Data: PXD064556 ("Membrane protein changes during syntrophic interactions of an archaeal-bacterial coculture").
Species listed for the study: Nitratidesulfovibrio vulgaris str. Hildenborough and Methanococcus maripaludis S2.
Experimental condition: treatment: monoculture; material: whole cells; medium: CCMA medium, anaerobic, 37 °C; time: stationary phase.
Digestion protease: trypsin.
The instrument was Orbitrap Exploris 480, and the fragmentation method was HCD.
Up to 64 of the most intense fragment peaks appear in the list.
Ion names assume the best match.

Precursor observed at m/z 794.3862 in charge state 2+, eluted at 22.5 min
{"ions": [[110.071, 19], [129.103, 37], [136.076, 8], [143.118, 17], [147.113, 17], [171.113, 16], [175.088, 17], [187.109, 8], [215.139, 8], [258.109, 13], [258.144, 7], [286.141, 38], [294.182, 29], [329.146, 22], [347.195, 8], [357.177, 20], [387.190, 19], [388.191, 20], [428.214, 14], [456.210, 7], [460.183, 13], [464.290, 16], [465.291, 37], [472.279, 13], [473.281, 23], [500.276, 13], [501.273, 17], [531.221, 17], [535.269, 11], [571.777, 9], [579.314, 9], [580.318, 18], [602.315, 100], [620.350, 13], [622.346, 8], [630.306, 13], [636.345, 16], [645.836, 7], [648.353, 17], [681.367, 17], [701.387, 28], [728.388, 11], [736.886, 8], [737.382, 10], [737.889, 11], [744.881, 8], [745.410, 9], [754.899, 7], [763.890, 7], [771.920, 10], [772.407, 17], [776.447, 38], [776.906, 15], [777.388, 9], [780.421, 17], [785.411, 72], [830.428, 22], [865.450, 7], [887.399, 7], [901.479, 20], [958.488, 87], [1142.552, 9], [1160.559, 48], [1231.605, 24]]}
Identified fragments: y1 (147.113); y3 (347.195); y6 (602.315); y7 (701.387); y8 (830.428); y9 (901.479); y10 (958.488); y11 (1160.559); y12 (1231.605); b2 (171.113); b3 (286.141); b4 (357.177); b5 (428.214); b9 (887.399); y1-H2O (129.103); y11-H2O (1142.552); y11-H2O 2+ (571.777); a2 (143.118); a3 (258.144); internal-DAA (258.109); internal-PSAAE (456.210); internal-DAAW[+15.9949] (460.183)
Possible peptides:
* AVDAAW[+15.9949]GAEVPSAAEK	good
Mods: oxidation on W6; Precursor mass error: +0.1 ppm; Share of listed intensity explained: 46%; Bonds covered: 11 of 15; Source protein: F420-non-reducing hydrogenase subunit alpha (vhuA, Q6LWL5); Position in protein: 75-90; Order not shown by the fragments: A1-V2, P11-A13, A14-E15